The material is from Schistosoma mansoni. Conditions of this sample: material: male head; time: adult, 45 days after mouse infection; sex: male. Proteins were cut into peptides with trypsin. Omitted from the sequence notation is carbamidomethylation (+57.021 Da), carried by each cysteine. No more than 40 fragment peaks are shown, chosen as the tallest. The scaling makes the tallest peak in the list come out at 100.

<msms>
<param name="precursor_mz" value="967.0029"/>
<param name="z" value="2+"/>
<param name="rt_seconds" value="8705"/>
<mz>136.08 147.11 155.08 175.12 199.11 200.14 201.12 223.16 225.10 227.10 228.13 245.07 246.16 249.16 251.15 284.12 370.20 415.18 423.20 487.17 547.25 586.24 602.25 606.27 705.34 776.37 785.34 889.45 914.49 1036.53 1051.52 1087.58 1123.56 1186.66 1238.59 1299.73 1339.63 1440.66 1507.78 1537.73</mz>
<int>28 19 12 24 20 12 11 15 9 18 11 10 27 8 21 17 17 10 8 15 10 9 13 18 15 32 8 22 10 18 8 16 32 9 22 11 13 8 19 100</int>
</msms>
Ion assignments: 147.11 [y1 +K]; 251.15 [b2 +HL]; 889.45 [y15-H2O^2+]; 370.20 [b3-H2O]; 223.16 [a2]; 136.08 [imm. Y]
Leading candidate: HLHSFYDTLFGQNLLK
Certainty: about even
Could also be: none